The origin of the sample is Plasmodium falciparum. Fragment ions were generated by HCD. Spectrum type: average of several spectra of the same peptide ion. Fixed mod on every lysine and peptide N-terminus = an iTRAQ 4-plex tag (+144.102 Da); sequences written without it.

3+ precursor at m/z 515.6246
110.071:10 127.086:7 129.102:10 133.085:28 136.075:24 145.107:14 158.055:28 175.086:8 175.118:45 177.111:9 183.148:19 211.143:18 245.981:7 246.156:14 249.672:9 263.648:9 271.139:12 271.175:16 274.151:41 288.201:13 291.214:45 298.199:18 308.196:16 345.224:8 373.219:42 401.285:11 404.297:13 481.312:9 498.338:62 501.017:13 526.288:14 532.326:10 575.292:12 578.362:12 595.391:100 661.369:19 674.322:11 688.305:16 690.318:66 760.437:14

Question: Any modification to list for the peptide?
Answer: Yes, the following: oxidation on W3.

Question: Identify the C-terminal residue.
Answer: Residue: arginine (R).

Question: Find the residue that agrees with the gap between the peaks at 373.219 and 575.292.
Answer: They sit 202.073 apart, and that matches tryptophan (W) with oxidation (residue mass 202.074).

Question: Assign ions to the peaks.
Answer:
- y_5, 595.391
- b_4, 690.318
- y_4, 498.338
- y_1, 175.118
- b_2, 373.219
- b_1, 274.151
- internal LP-CO, 183.148
- internal LP, 211.143
- y_5²⁺, 298.199
- y_2-NH3, 271.175
- internal LPP, 308.196
- a_1, 246.156
- whole tag, 145.107
- y_2, 288.201
- y_5-NH3, 578.362
- b_3, 575.292
- y_3, 401.285
- y_4²⁺, 249.672
- y_4-NH3, 481.312
- a_2, 345.224

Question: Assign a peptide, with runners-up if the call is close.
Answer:
* EVW[+15.9949]DFLPPIIR (0.99)

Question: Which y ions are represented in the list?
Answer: y1, y2, y3, y4 and y5.

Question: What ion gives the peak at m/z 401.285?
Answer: The identity of the m/z 401.285 peak is y_3: the last 3 residues (IIR), charge 1+.

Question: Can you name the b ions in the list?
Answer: b1, b2, b3 and b4.